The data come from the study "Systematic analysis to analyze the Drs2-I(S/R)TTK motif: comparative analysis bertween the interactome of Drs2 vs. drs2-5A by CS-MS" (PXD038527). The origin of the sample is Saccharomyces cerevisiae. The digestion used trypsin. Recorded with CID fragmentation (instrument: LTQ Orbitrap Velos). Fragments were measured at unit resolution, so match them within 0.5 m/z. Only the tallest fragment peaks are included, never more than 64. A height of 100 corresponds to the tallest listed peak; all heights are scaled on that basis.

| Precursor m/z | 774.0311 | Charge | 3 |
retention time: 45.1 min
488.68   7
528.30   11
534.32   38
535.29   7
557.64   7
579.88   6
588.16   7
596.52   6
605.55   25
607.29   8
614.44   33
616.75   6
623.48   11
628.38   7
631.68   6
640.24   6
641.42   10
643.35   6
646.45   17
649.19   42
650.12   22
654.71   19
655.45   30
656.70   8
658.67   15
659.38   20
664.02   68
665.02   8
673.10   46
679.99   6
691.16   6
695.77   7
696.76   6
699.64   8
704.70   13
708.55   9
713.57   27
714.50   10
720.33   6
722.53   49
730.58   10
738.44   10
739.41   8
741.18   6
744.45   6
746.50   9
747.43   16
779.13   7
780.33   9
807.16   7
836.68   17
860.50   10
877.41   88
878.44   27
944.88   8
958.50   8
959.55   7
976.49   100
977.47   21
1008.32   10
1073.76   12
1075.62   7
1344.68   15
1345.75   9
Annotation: y4 at 534.32, y5 +D at 649.19, y7 +ID at 877.41, y8 +V at 976.49, y8++ at 488.68, y9 +V at 1075.62, b5 at 628.38, b11++ at 579.88, b12++ +S at 623.48, b13 +V at 1344.68, b13++ at 673.10, b14++ +V at 722.53, b15++ +I at 779.13, b16++ +D at 836.68, b19++ +DNN at 1008.32, b20++ +M at 1073.76, y8-H2O at 958.50, b12-H2O++ at 614.44, b13-H2O++ at 664.02, b14-H2O++ at 713.57, y4 M+1 at 535.29, y5 M+1 at 650.12, y7 M+1 at 878.44, y8 M+1 at 977.47, b13 M+1 at 1345.75
Shortlist:
1. FVMIHGNSANSSVVIDDNNMR, probability 0.99
Mods: none; Elemental formula: C96H154N30O33S2; Monoisotopic mass: 2319.0736 Da; Mass error: -0.9 ppm; Intensity explained: 63%; Backbone bonds with an ion: 10 of 20; Protein match: Trafficking protein particle complex subunit 20 (TRS20, P38334); Residues: 111-131; Protein's organism: Saccharomyces cerevisiae; Neutral mass: 2319.071 Da; Order not fixed by the main ion series: F1-H5, G6-S11